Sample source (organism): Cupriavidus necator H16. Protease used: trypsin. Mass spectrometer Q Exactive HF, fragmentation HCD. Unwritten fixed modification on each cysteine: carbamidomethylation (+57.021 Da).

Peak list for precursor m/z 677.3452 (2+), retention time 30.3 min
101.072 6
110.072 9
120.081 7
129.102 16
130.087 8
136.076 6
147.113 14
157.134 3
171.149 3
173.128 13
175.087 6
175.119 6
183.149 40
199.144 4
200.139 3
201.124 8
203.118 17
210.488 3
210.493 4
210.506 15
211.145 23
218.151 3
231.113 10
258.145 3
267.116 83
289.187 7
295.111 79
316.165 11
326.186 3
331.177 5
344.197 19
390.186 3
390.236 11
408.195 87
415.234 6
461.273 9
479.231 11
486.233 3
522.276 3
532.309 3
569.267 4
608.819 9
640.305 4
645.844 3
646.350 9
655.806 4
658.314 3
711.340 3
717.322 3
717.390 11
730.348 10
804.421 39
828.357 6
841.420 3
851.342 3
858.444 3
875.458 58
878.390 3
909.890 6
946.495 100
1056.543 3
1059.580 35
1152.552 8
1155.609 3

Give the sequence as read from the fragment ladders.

Precursor neutral mass is 1352.676 Da (m/z 677.3452, charge state 2+).

y series, reading in from the C-terminus, initial value water plus a proton (19.018):
y1 147.113: +128.095 = K
y2 218.151: +71.038 = A
y3 289.187: +71.036 = A
y4 390.236: +101.049 = T
y5 461.273: +71.037 = A
y6 532.309: +71.036 = A
y7 646.350: +114.041 = N
y8 717.390: +71.040 = A
y9 804.421: +87.031 = S
y10 875.458: +71.037 = A
y11 946.495: +71.037 = A
y12 1059.580: +113.085 = L/I
From the final y ion to the full peptide (MH+): 294.10 = a gap that may be F + M(+15.99), or M + Y (this step gives no order)

b ladder from the N-terminus, baseline proton = 1.007:
b2 295.111: +294.104 = a gap that may be F + M(+15.99), or M + Y (this step gives no order)
b3 408.195: +113.084 = L/I
b4 479.231: +71.036 = A

These steps get as far as (294.104 Da)LAASANAATAAK, leaving the gaps open. I and L are not distinguished.

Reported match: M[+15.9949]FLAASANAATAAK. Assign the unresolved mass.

294.104: M[+15.9949]F, 294.104 by calculation
Whole peptide: calculated 1352.676 Da, measured 1352.676.

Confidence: high
Matched peaks:
- 147.113: y1
- 218.151: y2
- 289.187: y3
- 390.236: y4
- 461.273: y5
- 532.309: y6
- 646.350: y7
- 717.390: y8
- 804.421: y9
- 875.458: y10
- 946.495: y11
- 1059.580: y12
- 295.111: b2
- 408.195: b3
- 479.231: b4
- 129.102: y1-18
- 130.087: y1-17
- 200.139: y2-18
- 201.124: y2-17
- 231.113: b2-64
- 344.197: b3-64
- 390.186: b3-18
- 415.234: b4-64
- 267.116: a2
- 120.081: immonium F